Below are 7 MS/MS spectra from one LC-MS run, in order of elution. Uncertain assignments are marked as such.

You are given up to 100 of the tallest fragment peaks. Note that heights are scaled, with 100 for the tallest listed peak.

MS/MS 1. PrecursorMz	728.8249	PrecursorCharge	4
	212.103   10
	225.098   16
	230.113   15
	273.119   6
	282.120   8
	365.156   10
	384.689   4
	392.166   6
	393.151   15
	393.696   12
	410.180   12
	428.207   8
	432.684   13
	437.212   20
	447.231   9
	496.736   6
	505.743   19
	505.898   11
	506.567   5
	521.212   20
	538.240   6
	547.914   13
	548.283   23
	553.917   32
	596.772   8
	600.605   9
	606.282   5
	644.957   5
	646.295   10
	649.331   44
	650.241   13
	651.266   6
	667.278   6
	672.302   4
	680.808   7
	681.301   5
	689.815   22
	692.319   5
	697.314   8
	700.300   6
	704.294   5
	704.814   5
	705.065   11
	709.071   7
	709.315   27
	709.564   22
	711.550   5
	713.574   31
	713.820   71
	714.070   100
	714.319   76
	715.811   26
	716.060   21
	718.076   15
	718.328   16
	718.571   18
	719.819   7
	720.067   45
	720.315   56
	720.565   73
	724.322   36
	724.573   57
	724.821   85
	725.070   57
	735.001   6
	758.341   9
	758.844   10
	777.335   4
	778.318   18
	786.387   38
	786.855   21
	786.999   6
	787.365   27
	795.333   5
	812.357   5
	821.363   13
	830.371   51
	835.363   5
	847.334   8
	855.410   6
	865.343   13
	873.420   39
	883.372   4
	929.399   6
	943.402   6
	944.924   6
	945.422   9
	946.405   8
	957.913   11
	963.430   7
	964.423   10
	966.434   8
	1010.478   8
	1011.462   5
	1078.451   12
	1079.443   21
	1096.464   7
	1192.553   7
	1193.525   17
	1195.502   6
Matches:
1) QGSHQEQSVDR(+0.98)SGHSGSHHSHTTSQGR, probability 90%
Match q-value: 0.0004
Annotation: 447.23: y(4), 548.28: y(5), 649.33: y(6), 786.39: y(7), 393.70: y(7)^2, 873.42: y(8), 437.21: y(8)^2, 1010.48: y(9), 505.74: y(9)^2, 646.30: y(12)^2, 689.82: y(13)^2, 758.34: y(14)^2, 505.90: y(14)^3, 786.86: y(15)^2, 830.37: y(16)^2, 553.92: y(16)^3, 606.28: y(17)^3, 966.43: y(18)^2, 273.12: b(3), 410.18: b(4), 538.24: b(5), 667.28: b(6), 795.33: b(7), 1096.46: b(10), 883.37: b(17)^2, 384.69: y(7)-18^2, 855.41: y(8)-18, 428.21: y(8)-18^2, 496.74: y(9)-18^2, 680.81: y(13)-18^2, 681.30: y(13)-17^2, 821.36: y(16)-18^2, 957.91: y(18)-17^2, 392.17: b(4)-18, 393.15: b(4)-17, 521.21: b(5)-17, 777.34: b(7)-18, 778.32: b(7)-17, 865.34: b(8)-17, 432.68: b(8)-18^2, 963.43: b(9)-18, 964.42: b(9)-17, 1078.45: b(10)-18, 1079.44: b(10)-17, 943.40: b(18)-17^2, 724.32: precursor-18^4, 724.57: precursor-17^4, 225.10: int(SH), 282.12: int(GSH), 724.82: precursor-17^4 13C, 725.07: precursor-17^4 13C2, 758.84: y(14)^2 13C

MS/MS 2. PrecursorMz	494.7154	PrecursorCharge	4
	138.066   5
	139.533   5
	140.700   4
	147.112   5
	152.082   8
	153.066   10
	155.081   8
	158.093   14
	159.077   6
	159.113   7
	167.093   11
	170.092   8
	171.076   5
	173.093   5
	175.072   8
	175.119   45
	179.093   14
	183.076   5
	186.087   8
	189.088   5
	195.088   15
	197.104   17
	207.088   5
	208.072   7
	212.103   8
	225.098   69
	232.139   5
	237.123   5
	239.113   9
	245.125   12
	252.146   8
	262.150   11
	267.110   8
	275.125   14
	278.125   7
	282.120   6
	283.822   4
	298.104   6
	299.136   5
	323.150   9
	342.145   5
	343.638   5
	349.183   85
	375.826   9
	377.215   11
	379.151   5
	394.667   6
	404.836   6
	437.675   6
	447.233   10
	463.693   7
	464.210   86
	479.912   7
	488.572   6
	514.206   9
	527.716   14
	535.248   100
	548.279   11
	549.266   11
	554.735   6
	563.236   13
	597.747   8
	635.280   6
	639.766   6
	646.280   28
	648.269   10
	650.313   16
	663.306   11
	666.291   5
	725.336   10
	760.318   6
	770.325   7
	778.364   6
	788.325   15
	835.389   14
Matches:
1) HSW(+15.99)SHHHEASTQADSSR, probability 55%
2) HSWSHH(+15.99)HEASTQADSSR, probability 10%
3) HSWSH(+15.99)HHEASTQADSSR, probability 5%
4) other, probability 30%
Annotation for the first candidate: 175.12: y(1), 262.15: y(2), 349.18: y(3), 464.21: y(4), 535.25: y(5), 663.31: y(6), 225.10: b(2), 514.21: b(4), 788.33: b(6), 394.67: b(6)^2, 527.72: b(8)^2, 563.24: b(9)^2, 375.83: b(9)^3, 404.84: b(10)^3, 158.09: y(1)-17, 245.13: y(2)-17, 646.28: y(6)-17, 323.15: y(6)-18^2, 207.09: b(2)-18, 597.75: b(10)-18^2, 648.27: b(11)-18^2, 197.10: a(2), 159.08: int(AS), 171.08: int(ST-18), 175.07: int(SS), 189.09: int(ST), 239.11: int(HE-28), 267.11: int(HE), 275.13: int(HH)

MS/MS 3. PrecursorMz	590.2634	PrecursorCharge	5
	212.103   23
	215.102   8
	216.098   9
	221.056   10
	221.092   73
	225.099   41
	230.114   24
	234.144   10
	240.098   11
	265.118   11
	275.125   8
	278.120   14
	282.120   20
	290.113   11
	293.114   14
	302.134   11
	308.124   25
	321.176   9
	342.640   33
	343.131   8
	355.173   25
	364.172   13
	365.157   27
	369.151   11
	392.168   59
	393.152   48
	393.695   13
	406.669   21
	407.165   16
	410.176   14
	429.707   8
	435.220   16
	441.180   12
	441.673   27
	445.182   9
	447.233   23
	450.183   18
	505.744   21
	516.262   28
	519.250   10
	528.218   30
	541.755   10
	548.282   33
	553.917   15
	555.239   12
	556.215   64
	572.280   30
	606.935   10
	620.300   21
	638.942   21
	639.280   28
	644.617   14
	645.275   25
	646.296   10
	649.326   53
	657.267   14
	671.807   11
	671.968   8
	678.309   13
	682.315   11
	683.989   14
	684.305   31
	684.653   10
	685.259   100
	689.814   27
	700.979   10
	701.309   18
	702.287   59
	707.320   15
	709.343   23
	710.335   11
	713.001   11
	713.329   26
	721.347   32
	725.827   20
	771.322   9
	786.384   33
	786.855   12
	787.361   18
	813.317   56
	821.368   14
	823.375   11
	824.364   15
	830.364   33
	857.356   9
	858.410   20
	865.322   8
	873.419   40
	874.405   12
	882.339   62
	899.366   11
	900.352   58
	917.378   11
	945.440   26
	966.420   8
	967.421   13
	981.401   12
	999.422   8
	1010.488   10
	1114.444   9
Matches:
1) QGSHYEQSVDRSGHSGSHHSHTTSQGR picked at isotope +1, probability 90%
Annotation: 447.23: y(4), 548.28: y(5), 649.33: y(6), 786.38: y(7), 393.70: y(7)^2, 873.42: y(8), 1010.49: y(9), 505.74: y(9)^2, 646.30: y(12)^2, 689.81: y(13)^2, 786.86: y(15)^2, 830.36: y(16)^2, 553.92: y(16)^3, 410.18: b(4), 702.29: b(6), 917.38: b(8), 821.37: y(16)-18^2, 392.17: b(4)-18, 393.15: b(4)-17, 555.24: b(5)-18, 556.22: b(5)-17, 278.12: b(5)-18^2, 685.26: b(6)-17, 342.64: b(6)-18^2, 343.13: b(6)-17^2, 813.32: b(7)-17, 406.67: b(7)-18^2, 407.17: b(7)-17^2, 899.37: b(8)-18, 900.35: b(8)-17, 450.18: b(8)-18^2, 999.42: b(9)-17, 1114.44: b(10)-17, 707.32: b(13)-18^2, 215.10: int(VD), 216.10: int(QS), 225.10: int(SH), 265.12: int(YE-28), 275.13: int(HH), 282.12: int(GSH), 293.11: int(YE), 302.13: int(SVD), 369.15: int(SGHS), 445.18: int(GSHY), 787.36: y(15)^2 13C

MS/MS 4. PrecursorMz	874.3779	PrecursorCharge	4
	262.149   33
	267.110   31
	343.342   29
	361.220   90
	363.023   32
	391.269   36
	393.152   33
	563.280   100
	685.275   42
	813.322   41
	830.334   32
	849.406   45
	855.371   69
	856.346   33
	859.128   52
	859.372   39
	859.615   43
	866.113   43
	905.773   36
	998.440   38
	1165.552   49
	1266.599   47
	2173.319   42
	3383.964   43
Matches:
1) QGSHYEQSVDSSGHSGSHHSHTTSQER(+0.98)SDVSR, probability 40%
2) other, probability 60%
Annotation: 262.15: y(2), 361.22: y(3), 563.28: y(5), 849.41: y(7), 1165.55: y(10), 1266.60: y(11), 998.44: y(18)^2, 830.33: b(7), 393.15: b(4)-17, 813.32: b(7)-17

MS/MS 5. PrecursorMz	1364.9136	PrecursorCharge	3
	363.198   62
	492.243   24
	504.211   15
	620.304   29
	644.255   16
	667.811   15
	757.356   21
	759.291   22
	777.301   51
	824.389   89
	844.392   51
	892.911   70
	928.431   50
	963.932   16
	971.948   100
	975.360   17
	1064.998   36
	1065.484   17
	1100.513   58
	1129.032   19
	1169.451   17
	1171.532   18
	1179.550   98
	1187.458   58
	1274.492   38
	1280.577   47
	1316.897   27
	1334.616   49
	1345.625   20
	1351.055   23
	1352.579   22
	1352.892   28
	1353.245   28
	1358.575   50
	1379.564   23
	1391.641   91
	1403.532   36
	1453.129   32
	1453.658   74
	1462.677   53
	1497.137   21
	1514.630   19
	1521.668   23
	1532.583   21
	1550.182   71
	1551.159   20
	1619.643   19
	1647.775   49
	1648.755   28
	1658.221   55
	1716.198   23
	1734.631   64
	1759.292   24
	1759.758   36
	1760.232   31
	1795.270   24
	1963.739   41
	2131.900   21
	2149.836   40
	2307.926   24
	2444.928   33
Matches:
1) GSSGSQASDSEGHSEESDTQSVSAHGQAGPHQQSHQESTR picked at isotope +1, probability 99%
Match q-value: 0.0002
Annotation: 363.20: y(3), 492.24: y(4), 620.30: y(5), 757.36: y(6), 844.39: y(7), 1100.51: y(9), 1334.62: y(11), 667.81: y(11)^2, 1391.64: y(12), 1462.68: y(13), 1647.78: y(15), 824.39: y(15)^2, 892.91: y(16)^2, 928.43: y(17)^2, 971.95: y(18)^2, 1065.00: y(20)^2, 1129.03: y(21)^2, 1179.55: y(22)^2, 1280.58: y(24)^2, 1453.13: y(27)^2, 1521.67: y(28)^2, 1550.18: y(29)^2, 1658.22: y(31)^2, 504.21: b(6), 777.30: b(9), 1187.46: b(13), 1274.49: b(14), 1403.53: b(15), 1532.58: b(16), 1734.63: b(18), 1963.74: b(20), 2149.84: b(22), 2307.93: b(24), 1351.06: b(28)^2, 1379.56: b(29)^2, 644.26: b(8)-18, 759.29: b(9)-18, 975.36: b(11)-18, 1169.45: b(13)-18, 1358.58: precursor-18^3

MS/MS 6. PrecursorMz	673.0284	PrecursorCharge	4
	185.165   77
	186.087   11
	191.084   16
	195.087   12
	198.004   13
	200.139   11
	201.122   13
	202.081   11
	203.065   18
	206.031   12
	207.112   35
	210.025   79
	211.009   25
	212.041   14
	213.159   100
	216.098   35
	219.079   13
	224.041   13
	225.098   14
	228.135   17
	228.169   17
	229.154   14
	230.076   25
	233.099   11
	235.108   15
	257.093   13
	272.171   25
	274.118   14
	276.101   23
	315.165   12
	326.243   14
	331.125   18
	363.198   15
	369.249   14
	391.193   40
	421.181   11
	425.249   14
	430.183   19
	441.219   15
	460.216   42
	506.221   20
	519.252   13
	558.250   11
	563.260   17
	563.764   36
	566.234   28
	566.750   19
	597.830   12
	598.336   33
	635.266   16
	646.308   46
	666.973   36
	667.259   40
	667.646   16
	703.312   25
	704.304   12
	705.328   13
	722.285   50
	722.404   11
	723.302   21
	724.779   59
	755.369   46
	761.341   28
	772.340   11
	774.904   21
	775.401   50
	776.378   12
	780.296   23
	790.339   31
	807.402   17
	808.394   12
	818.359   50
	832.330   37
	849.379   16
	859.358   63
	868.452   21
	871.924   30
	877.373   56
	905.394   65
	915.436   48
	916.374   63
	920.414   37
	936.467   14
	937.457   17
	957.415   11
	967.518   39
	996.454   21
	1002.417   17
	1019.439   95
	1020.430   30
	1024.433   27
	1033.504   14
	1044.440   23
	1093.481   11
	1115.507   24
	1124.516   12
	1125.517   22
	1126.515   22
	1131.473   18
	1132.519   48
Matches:
1) TSRN(+0.98)WGSSFSQDSDSQGHSEDSER picked at isotope +2, probability 90%
Annotation: 391.19: y(3), 506.22: y(4), 635.27: y(5), 722.29: y(6), 859.36: y(7), 430.18: y(7)^2, 916.37: y(8), 1044.44: y(9), 1131.47: y(10), 566.23: y(10)^2, 667.26: y(12)^2, 724.78: y(13)^2, 832.33: y(15)^2, 460.22: b(4), 703.31: b(6), 790.34: b(7), 877.37: b(8), 1024.43: b(9), 421.18: y(7)-18^2, 780.30: y(14)-17^2, 772.34: b(7)-18, 1093.48: b(10)-18, 996.45: a(9), 331.13: int(SQD)

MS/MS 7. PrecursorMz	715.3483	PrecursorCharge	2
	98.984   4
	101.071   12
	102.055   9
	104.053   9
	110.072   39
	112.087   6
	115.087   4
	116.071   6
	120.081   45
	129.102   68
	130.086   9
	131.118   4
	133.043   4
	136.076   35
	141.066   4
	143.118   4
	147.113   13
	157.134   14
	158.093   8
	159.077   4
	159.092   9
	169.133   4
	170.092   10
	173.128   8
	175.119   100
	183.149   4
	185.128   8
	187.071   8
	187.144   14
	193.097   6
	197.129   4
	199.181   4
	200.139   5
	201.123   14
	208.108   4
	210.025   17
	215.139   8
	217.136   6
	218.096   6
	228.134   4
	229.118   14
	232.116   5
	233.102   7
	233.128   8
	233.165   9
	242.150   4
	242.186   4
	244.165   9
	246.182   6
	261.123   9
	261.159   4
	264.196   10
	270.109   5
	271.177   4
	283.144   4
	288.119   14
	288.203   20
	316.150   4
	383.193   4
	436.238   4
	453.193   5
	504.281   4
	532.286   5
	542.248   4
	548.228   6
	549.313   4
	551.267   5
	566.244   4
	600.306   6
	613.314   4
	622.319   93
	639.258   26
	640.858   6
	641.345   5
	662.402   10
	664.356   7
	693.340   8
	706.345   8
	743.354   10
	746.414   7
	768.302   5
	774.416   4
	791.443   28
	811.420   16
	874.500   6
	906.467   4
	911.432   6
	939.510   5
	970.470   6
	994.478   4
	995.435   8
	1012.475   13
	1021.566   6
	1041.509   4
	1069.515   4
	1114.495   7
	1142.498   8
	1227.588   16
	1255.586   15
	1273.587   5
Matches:
1) ADTLTDEINFLR + a sodium ion in place of a proton (+21.982 Da) (site open), probability 90%
Annotation: 175.12: y(1), 288.20: y(2), 549.31: y(4), 662.40: y(5), 791.44: y(6), 622.32: y(10)^2, 187.07: b(2), 288.12: b(3), 639.26: b(6), 768.30: b(7), 995.44: b(9), 1142.50: b(10), 1255.59: b(11), 158.09: y(1)-17, 271.18: y(2)-17, 532.29: y(4)-17, 774.42: y(6)-17, 911.43: y(7)-17, 1012.48: y(8)-17, 613.31: y(10)-18^2, 270.11: b(3)-18, 383.19: b(4)-18, 159.08: a(2), 1227.59: a(11), 706.35: precursor-18^2, 187.14: int(TL-28), 197.13: int(TL-18), 200.14: int(IN-28), 215.14: int(TL), 228.13: int(IN), 233.17: int(FL-28), 261.16: int(FL), 453.19: int(TLTD(+21.98)), 102.06: Imm-E, 112.09: Imm-R-17, 120.08: Imm-F

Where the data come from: The material is from Homo sapiens. Recorded for this sample: material: reconstructed human epidermis; treatment: phthalic anhydride (13C). The proteins had been digested by trypsin. Spectra from Q Exactive HF.